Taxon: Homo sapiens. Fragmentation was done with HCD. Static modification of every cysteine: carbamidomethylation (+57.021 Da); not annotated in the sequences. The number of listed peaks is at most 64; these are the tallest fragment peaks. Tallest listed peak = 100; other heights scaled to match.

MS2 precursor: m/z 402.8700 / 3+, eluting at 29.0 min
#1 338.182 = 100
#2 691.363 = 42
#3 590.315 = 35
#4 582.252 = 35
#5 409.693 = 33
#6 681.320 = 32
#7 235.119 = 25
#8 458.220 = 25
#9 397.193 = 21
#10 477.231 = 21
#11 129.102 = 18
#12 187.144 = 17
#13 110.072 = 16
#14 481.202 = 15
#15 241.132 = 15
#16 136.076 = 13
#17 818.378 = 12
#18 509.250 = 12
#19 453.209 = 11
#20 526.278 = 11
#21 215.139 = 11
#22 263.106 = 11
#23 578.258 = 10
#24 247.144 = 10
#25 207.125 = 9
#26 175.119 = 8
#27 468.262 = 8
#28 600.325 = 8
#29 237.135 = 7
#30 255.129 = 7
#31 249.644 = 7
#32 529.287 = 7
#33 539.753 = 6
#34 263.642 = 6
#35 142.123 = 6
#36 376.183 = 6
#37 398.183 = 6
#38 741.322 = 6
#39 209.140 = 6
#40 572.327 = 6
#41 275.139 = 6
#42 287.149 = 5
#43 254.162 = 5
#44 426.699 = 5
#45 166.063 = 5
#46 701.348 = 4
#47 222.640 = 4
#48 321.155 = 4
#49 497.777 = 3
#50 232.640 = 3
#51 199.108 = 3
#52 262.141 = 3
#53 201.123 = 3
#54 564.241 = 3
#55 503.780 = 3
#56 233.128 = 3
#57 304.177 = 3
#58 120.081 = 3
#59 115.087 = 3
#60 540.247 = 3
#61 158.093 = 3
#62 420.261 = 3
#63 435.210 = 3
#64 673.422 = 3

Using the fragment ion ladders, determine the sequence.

Neutral precursor mass: 1205.588 Da, from m/z 402.8700 at charge 3+.

From the C-terminus, the y series, with water plus one proton (19.018) as its origin:
y1 175.119: +156.101 = R
y2 338.182: +163.063 = Y
y3 453.209: +115.027 = D
y4 582.252: +129.043 = E
y5 681.320: +99.068 = V
y6 818.378: +137.058 = H
Gap from the last y ion to MH+: 388.22 = residues left unassigned

Putting the steps together: [gap 388.22]HVEDYR. This is not a full sequence.

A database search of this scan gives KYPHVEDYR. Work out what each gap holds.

- KYP: calculated 388.211, observed 388.22
The peptide's calculated mass is 1205.583 Da.

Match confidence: 0.99
Assigned peaks:
110.072 H immonium
136.076 Y immonium
158.093 y1-NH3+
175.119 y1+
207.125 int(PH-CO)
209.140 int(HV-CO)
235.119 int(PH)
237.135 int(HV)
255.129 b4-NH3++
263.642 b4++
275.139 b2-NH3+
321.155 y2-NH3+
338.182 y2+
397.193 precursor-NH3+++
398.183 int(YPH)
409.693 y6++
426.699 b7-NH3++
435.210 b7++
453.209 y3+
458.220 y7++
481.202 int(HVED)
509.250 b4-NH3+
526.278 b4+
539.753 y8++
564.241 y4-H2O+
578.258 int(PHVED)
582.252 y4+
681.320 y5+
741.322 int(PHVEDY)
818.378 y6+